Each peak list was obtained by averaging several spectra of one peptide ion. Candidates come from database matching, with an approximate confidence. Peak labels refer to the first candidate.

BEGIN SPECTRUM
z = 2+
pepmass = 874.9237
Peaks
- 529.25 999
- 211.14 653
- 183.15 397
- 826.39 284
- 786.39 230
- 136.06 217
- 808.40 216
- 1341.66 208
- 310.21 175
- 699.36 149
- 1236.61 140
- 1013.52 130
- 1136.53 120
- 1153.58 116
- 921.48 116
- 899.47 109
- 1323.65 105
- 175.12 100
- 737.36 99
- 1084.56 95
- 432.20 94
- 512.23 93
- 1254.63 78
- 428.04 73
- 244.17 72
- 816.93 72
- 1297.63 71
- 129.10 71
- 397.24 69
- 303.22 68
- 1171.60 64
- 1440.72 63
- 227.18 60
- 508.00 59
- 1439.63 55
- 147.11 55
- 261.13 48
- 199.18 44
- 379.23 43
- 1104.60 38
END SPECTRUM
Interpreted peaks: 175.12 [y1+], 432.20 [y3+], 529.25 [y4+], 699.36 [y6+], 786.39 [y7+], 899.47 [y8+], 1013.52 [y9+], 1084.56 [y10+], 1171.60 [y11+], 1439.63 [y13+], 826.39 [y15++], 211.14 [b2+], 310.21 [b3+], 397.24 [b4+], 512.23 [y4-NH3+], 1153.58 [y11-H2O+], 1254.63 [y12-H3PO4+], 1341.66 [y13-H3PO4+], 1440.72 [y14-H3PO4+], 379.23 [b4-H2O+], 183.15 [a2+]
Putative peptide: PLVST[+79.9663]SANLSGLPPC[+57.0215]R - 0.55; alternatively PLVSTS[+79.9663]ANLSGLPPC[+57.0215]R - 0.40
Same sequence; the site is what is uncertain.
Protein match: Threonylcarbamoyl-AMP synthase (tsaC, P45748)
Residues: 134-149
Organism: Escherichia coli

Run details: The sample comes from Escherichia coli. Fragmented using HCD.